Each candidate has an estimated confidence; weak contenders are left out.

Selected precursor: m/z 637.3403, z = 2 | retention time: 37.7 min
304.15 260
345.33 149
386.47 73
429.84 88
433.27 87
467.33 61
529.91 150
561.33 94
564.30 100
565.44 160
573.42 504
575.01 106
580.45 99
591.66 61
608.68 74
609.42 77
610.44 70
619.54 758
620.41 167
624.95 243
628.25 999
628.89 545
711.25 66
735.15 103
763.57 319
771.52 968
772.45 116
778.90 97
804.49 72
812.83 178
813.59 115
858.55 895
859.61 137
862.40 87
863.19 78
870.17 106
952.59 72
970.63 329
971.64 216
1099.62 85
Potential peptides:
* GASSLSPLKEER: 99%
Formula: C53H92N16O20
Calculated monoisotopic mass: 1272.6674 Da
Mass error: -1.0 ppm
Intensity explained: 57%
Bond coverage: 9 of 11
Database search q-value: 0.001
Protein's organism: Staphylococcus aureus
Measured neutral mass: 1272.666 Da
Order not fixed by the main ion series: G1-A2, P7-L8
What each peak is:
304.15 260 y2
345.33 149 n/a
386.47 73 y6^2
429.84 88 y7^2
433.27 87 y3
467.33 61 n/a
529.91 150 y9^2
561.33 94 y4
564.30 100 n/a
565.44 160 n/a
573.42 504 y10^2
575.01 106 n/a
580.45 99 n/a
591.66 61 n/a
608.68 74 n/a
609.42 77 n/a
610.44 70 n/a
619.54 758 n/a
620.41 167 n/a
624.95 243 n/a
628.25 999 precursor-H2O^2
628.89 545 n/a
711.25 66 n/a
735.15 103 n/a
763.57 319 n/a
771.52 968 y6
772.45 116 y6 isotope
778.90 97 n/a
804.49 72 n/a
812.83 178 n/a
813.59 115 n/a
858.55 895 y7
859.61 137 y7 isotope
862.40 87 n/a
863.19 78 n/a
870.17 106 n/a
952.59 72 b10-H2O
970.63 329 b10
971.64 216 y8
1099.62 85 b11

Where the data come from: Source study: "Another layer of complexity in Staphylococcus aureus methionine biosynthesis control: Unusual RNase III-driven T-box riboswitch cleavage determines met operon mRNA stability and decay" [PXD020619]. The sample comes from Staphylococcus aureus subsp. aureus str. Newman. The digestion used trypsin. The technique used to fragment the peptides was CID. Fragment masses are of low resolution, good to about 0.5 m/z.